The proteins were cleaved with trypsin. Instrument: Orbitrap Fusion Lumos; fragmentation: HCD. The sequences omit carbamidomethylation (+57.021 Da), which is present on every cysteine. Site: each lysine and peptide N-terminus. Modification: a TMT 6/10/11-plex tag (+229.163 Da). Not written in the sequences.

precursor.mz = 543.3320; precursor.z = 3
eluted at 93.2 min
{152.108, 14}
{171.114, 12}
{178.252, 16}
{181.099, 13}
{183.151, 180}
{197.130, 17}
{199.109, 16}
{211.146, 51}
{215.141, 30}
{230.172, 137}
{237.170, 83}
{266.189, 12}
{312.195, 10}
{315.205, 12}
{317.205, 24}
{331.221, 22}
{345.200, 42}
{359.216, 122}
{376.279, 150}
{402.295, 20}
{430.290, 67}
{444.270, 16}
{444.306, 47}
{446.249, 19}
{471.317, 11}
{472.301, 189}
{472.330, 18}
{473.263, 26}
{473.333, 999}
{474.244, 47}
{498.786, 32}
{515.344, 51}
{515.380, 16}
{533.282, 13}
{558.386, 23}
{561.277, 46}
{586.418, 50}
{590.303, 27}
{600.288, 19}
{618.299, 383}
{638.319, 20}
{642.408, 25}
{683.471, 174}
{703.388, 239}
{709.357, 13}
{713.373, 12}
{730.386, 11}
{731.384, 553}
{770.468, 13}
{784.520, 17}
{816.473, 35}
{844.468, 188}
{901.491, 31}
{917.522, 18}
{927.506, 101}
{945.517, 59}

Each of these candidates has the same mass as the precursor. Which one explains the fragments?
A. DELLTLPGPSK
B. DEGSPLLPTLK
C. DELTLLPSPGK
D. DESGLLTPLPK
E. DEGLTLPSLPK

Result: D, DESGLLTPLPK. Matched b and y ions by option: 3 for A, 4 for B, 3 for C, 13 for D and 6 for E.

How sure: confident, 99%
Interpreted peaks:
376.279  y1
473.333  y2
237.170  y2^2
586.418  y3
683.471  y4
784.520  y5
345.200  b1
474.244  b2
561.277  b3
618.299  b4
731.384  b5
844.468  b6
945.517  b7
600.288  b4-H2O
713.373  b5-H2O
927.506  b7-H2O
317.205  a1
446.249  a2
533.282  a3
590.303  a4
703.388  a5
816.473  a6
917.522  a7
171.114  internal GL
181.099  internal TP-H2O
183.151  internal PL-CO
197.130  internal LT-H2O
199.109  internal TP
211.146  internal PL
215.141  internal LT
312.195  internal LTP
230.172  cleaved tag